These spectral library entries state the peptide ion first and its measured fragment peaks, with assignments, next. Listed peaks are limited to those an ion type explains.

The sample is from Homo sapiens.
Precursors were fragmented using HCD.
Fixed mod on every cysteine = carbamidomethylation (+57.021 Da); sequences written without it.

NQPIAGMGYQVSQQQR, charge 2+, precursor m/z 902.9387
175.12 6 y(1)+
183.15 25 int(PI-CO)
211.14 19 int(PI)
225.10 2 b(2)-H2O+
226.08 28 b(2)-NH3+
243.11 59 b(2)+
282.18 17 int(PIA)
303.18 5 y(2)+
323.13 3 b(3)-NH3+
339.20 8 int(QPI)
340.16 14 b(3)+
391.20 3 int(YQV)
431.23 13 y(3)+
436.22 5 b(4)-NH3+
453.25 8 b(4)+
470.24 3 int(PIAGM)
524.29 3 b(5)+
559.29 11 y(4)+
564.27 4 b(6)-NH3+
581.30 3 b(6)+
646.32 46 y(5)+
745.40 21 y(6)+
773.38 10 y(14)-NH3++
781.89 100 y(14)++
836.91 8 y(15)-H2O++
873.45 23 y(7)+
1036.51 15 y(8)+
1093.54 55 y(9)+
1224.58 13 y(10)+
1281.60 69 y(11)+
1352.63 56 y(12)+
1465.73 4 y(13)+
1466.73 4 y(13)+ M+1
1562.77 48 y(14)+
Reliability: 99%

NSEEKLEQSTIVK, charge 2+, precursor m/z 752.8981
129.10 100 y(1)-H2O+
130.09 55 y(1)-NH3+
147.11 64 y(1)+
174.09 10 a(2)+
185.06 19 b(2)-NH3+
202.08 72 b(2)+
228.17 10 y(2)-H2O+
240.13 44 int(EK-H2O)
241.08 9 int(EE-H2O)
246.18 67 y(2)+
258.15 9 int(EK)
259.09 17 int(EE)
313.11 28 b(3)-H2O+
314.10 11 b(3)-NH3+
331.13 43 b(3)+
359.27 28 y(3)+
442.16 19 b(4)-H2O+
443.15 27 b(4)-NH3+
460.17 34 b(4)+
523.32 9 y(9)++
547.34 39 y(5)+
652.35 10 y(11)++
675.41 34 y(6)+
683.34 31 b(6)-H2O+
684.33 11 b(6)-NH3+
701.35 35 b(6)+
743.89 11 p-H2O++
744.38 29 p-NH3++
786.44 10 y(7)-H2O+
804.45 80 y(7)+
830.39 10 b(7)+
917.54 83 y(8)+
1045.63 46 y(9)+
1128.54 9 b(10)-H2O+
1146.54 20 b(10)+
1174.67 27 y(10)+
Reliability: 99%

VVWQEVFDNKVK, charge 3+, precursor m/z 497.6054
120.08 36 imm F
129.10 28 y(1)-H2O+
130.09 11 y(1)-NH3+
147.11 20 y(1)+
159.09 70 imm W
171.15 100 a(2)+
199.14 21 b(2)+
243.15 3 int(NK)
246.18 7 y(2)+
258.11 6 int(QE)
258.16 5 int(VW-CO)
286.16 6 int(VW)
287.15 4 int(WQ-CO)
315.14 22 int(WQ)
374.27 4 y(3)+
375.71 4 y(6)++
414.21 2 int(VWQ)
444.19 8 int(WQE)
488.32 11 y(4)+
543.25 4 int(VWQE)
544.79 8 y(9)-H2O++
545.28 15 y(9)-NH3++
603.34 11 y(5)+
638.32 8 y(10)-NH3++
646.83 10 y(10)++
750.41 27 y(6)+
849.48 14 y(7)+
960.50 5 y(8)-H2O+
978.52 27 y(8)+
1089.55 10 y(9)-NH3+
1106.58 5 y(9)+
Reliability: 99%